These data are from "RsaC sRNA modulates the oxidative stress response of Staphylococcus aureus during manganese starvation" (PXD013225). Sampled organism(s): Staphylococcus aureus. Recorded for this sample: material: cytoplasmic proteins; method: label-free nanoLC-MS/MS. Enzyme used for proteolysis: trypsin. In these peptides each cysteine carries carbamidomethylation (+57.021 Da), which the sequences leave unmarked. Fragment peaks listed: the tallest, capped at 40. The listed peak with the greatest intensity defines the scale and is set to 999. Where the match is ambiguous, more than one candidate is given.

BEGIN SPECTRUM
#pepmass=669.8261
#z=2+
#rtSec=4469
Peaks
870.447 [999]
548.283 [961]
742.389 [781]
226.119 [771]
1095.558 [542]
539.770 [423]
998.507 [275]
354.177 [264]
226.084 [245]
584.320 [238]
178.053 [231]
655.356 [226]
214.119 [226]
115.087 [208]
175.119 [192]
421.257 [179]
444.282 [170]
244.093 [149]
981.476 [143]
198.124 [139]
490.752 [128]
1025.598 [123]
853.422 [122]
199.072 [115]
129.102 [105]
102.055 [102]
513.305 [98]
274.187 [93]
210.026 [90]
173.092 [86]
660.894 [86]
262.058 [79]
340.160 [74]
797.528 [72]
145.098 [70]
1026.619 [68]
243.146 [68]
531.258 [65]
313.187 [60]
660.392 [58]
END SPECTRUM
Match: ENPQQSAYFVR
Match confidence: secure, 99%
Elemental formula: C59H87N17O19
Precursor mass error: +0.9 ppm
Explained intensity: 77%
Bond coverage: 9 of 10
Protein match: Bifunctional purine biosynthesis protein PurH (purH, P67543)
Residues: 199-209
Protein's organism: Staphylococcus aureus
Observed mass: 1337.638 Da
Residues whose order the peaks leave open: E1-N2
Peaks accounted for: 870.447: y7; 548.283: y9^2; 742.389: y6; 226.119: int. PQ; 1095.558: y9; 539.770: y9-17^2; 998.507: y8; 354.177: int. PQQ; 226.084: b2-18; 584.320: y4; 655.356: y5; 175.119: y1; 421.257: y3; 244.093: b2; 981.476: y8-17; 198.124: int. PQ-28; 490.752: y8-18^2; 853.422: y7-17; 102.055: a1; 274.187: y2; 340.160: int. NPQ